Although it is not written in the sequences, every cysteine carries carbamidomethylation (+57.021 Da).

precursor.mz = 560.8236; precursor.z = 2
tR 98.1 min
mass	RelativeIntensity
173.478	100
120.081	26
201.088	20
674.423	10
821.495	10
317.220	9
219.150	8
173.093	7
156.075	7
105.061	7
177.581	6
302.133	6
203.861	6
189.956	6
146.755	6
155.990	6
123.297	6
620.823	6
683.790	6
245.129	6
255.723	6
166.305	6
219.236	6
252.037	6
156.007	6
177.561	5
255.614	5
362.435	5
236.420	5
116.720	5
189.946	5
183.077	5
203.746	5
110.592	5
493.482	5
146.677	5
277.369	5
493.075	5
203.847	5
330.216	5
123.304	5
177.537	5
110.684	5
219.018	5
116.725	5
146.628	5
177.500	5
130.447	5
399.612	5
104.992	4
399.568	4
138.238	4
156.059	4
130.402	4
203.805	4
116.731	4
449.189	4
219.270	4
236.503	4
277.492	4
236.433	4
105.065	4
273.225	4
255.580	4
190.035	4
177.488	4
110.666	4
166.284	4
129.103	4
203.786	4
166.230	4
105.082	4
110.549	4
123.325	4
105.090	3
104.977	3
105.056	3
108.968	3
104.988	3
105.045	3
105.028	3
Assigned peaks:
ion	m/z
y3	317.220
y6	674.423
y7	821.495
b2	201.088
y1-H2O	129.103
b2-H2O	183.077
a2	173.093
immonium F	120.081
Peptide candidates:
1. EAVFLPFLGK	0.90
Elemental formula: C56H85N11O13; Precursor error: -0.2 ppm; Explained intensity: 17%; Source protein: Acyltransferase, putative (DVU_1673, Q72BG3); Order not fixed by the main ion series: E1-A2, L5-F7, L8-K10

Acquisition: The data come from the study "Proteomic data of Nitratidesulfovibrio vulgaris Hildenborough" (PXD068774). Sample origin: Nitratidesulfovibrio vulgaris str. Hildenborough. Sample conditions: strain: Hildenborough DSM 644; material: whole cell pellet; treatment: no sulfamethoxazole; dose: 0 µM; medium: hydrogen, acetate, sulfate; time: day 31, late stationary phase; extract: tryptic digest of crude extract. Digestion: trypsin. Instrument: Orbitrap Fusion; fragmentation: HCD.